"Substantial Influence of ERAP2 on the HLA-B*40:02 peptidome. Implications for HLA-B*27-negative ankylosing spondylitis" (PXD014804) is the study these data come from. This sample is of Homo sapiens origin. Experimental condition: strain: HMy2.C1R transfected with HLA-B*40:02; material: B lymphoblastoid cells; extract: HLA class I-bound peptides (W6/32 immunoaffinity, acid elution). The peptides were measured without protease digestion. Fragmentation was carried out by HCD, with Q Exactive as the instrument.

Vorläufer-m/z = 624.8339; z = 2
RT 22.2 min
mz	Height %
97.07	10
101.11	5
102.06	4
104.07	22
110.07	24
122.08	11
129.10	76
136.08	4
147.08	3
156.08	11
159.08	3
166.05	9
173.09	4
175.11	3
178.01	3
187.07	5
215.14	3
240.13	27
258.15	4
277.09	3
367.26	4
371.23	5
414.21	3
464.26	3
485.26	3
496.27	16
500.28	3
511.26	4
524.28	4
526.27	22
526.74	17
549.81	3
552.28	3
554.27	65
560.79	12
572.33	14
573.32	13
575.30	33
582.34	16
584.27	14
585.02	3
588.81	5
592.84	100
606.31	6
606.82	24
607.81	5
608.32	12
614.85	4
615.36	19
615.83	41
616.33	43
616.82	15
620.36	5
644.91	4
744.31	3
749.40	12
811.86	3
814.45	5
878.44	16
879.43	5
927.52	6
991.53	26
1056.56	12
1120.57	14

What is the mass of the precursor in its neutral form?
First m/z − 1.00728, then × 2: 1247.653 Da.

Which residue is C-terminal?
Valine, i.e. V.

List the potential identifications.
KEIEEAM(ox)KRV
Conf.: 99%

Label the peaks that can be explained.
592.84 is precursor-64^2+ | 616.33 is precursor-17^2+ | 615.83 is precursor-18^2+ | 240.13 is b2-18 | 991.53 is y8 | 496.27 is y8^2+ | 878.44 is y7 | 1120.57 is y9 | 749.40 is y6 | 560.79 is y9^2+ | 371.23 is b3 | 814.45 is y7-64 | 620.36 is y5 | 101.11 is a1 | 258.15 is b2 | 102.06 is E immonium | 464.26 is y8-64^2+ | 552.28 is y9-17^2+

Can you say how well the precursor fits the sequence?
That is an error of -0.9 ppm, since the calculated m/z is 624.8345.

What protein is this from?
Serine/arginine-rich splicing factor 11 (SRSF11, Q05519), residues 217 to 226.